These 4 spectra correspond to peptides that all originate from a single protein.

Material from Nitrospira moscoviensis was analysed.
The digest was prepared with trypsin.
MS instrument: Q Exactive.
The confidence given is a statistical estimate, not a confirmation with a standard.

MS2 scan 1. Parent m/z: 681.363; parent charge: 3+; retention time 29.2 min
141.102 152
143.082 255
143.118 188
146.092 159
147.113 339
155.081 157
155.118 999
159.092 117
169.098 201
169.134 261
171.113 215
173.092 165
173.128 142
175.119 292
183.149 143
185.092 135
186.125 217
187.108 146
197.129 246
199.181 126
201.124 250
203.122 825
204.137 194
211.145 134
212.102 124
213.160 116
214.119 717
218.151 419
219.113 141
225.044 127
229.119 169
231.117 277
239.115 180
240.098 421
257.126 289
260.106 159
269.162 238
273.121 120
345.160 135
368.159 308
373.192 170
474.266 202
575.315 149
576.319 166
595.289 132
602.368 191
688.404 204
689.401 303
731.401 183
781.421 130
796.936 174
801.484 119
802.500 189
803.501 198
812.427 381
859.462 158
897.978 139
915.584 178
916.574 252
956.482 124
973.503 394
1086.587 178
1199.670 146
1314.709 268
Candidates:
1. VMQQQIDLLNQELRDAK: 99%
Peak identities: {"y1": 147.113, "y2": 218.151, "y5": 602.368, "y6": 731.401, "y7": 859.462, "y8": 973.503, "y9": 1086.587, "y10": 1199.670, "y11": 1314.709, "b2": 231.117, "b8": 956.482, "y2-NH3": 201.124, "y15-NH3++": 897.978, "a2": 203.122}

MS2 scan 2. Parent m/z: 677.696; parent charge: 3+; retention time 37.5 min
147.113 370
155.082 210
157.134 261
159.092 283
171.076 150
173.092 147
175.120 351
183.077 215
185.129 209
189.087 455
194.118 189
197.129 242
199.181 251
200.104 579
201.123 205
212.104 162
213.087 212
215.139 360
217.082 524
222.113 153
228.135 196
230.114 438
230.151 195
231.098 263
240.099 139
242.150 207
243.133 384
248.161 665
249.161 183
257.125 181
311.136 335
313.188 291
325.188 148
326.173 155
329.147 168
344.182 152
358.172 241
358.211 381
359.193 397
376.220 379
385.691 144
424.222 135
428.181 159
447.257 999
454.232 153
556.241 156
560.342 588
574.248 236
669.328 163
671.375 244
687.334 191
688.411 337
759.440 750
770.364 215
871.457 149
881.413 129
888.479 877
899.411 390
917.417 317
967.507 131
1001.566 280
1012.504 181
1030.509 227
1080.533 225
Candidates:
1. SETQQLTELLEAQLAQTK: 99%
Peak identities: {"y1": 147.113, "y2": 248.161, "y3": 376.220, "y4": 447.257, "y5": 560.342, "y7": 759.440, "y8": 888.479, "y9": 1001.566, "b2": 217.082, "b5": 574.248, "b6": 687.334, "b8": 917.417, "b9": 1030.509, "y2-H2O": 230.151, "y3-H2O": 358.211, "y3-NH3": 359.193, "y6-NH3": 671.375, "y8-NH3": 871.457, "b4-H2O": 428.181, "b5-H2O": 556.241, "b6-H2O": 669.328, "b7-H2O": 770.364, "b8-H2O": 899.411, "b9-H2O": 1012.504, "a2": 189.087, "internal-LA-CO": 157.134, "internal-LA": 185.129, "internal-LT-H2O": 197.129, "internal-AQ": 200.104, "internal-TQ-H2O": 212.104, "internal-ET-H2O": 213.087, "internal-LT": 215.139, "internal-TQ": 230.114, "internal-ET": 231.098, "internal-QL": 242.150, "internal-EL": 243.133, "internal-QQ": 257.125, "internal-EAQ-H2O": 311.136, "internal-AQL": 313.188, "internal-LTE-H2O": 326.173, "internal-EAQ": 329.147, "internal-LTE": 344.182, "internal-TQQ": 358.172}

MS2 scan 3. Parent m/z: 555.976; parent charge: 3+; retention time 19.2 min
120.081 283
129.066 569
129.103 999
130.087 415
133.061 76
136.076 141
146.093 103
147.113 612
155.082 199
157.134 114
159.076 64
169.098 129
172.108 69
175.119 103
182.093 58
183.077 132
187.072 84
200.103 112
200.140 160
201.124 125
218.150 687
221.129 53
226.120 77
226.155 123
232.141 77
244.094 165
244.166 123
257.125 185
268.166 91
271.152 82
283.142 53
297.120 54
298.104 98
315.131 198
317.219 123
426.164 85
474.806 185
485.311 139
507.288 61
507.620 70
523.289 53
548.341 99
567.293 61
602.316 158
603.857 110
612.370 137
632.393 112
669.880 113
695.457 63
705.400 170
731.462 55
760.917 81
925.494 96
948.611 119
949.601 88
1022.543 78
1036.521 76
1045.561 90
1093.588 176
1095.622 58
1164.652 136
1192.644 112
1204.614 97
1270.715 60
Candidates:
1. GAQADQFPRPLPAVAK: 99%
Peak identities: {"y1": 147.113, "y2": 218.150, "y3": 317.219, "y5": 485.311, "y9": 948.611, "y9++": 474.806, "y10++": 548.341, "y11++": 612.370, "y12++": 669.880, "y13++": 705.400, "b2": 129.066, "b3": 257.125, "y1-H2O": 129.103, "y1-NH3": 130.087, "y2-H2O": 200.140, "y2-NH3": 201.124, "y11-NH3++": 603.857, "y14-NH3++": 760.917, "b5-NH3": 426.164, "internal-AD-CO": 159.076, "internal-PA": 169.098, "internal-AQ-CO": 172.108, "internal-AD": 187.072, "internal-AQ": 200.103, "internal-DQ": 244.094, "internal-PAV": 268.166, "internal-QAD": 315.131, "internal-PRPLPA": 632.393, "F immonium": 120.081}

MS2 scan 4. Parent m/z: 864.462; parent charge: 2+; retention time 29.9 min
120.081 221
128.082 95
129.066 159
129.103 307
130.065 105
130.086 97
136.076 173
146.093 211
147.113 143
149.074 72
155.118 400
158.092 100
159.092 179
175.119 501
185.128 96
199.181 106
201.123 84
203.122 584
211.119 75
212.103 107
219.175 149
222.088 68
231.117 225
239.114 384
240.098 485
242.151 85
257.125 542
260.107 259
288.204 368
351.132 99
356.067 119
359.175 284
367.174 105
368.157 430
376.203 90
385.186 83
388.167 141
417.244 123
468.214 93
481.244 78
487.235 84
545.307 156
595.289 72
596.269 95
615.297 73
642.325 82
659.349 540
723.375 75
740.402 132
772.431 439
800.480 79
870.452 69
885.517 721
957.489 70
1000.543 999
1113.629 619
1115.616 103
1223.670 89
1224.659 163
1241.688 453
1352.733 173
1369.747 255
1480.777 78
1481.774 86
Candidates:
1. VMQQQIDLLNQELR: 99%
Peak identities: {"y1": 175.119, "y2": 288.204, "y3": 417.244, "y4": 545.307, "y5": 659.349, "y6": 772.431, "y7": 885.517, "y8": 1000.543, "y9": 1113.629, "y10": 1241.688, "y11": 1369.747, "b2": 231.117, "b3": 359.175, "b4": 487.235, "b5": 615.297, "y1-NH3": 158.092, "y5-NH3": 642.325, "y10-H2O": 1223.670, "y10-NH3": 1224.659, "y12-NH3": 1480.777, "y12-H2O++": 740.402, "a2": 203.122, "internal-QI": 242.151, "internal-QQ": 257.125, "internal-MQ": 260.107, "internal-QQQ": 385.186, "internal-MQQ": 388.167, "y12-NH3 13C": 1481.774}

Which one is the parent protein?
Lipoprotein (NITMOv2_3711, A0A0K2GGL1).

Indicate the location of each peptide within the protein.
VMQQQIDLLNQELR (68-81), VMQQQIDLLNQELRDAK (68-84), SETQQLTELLEAQLAQTK (92-109), GAQADQFPRPLPAVAK (133-148).

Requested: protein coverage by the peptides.
They account for 51 of the protein's 252 residues (20%).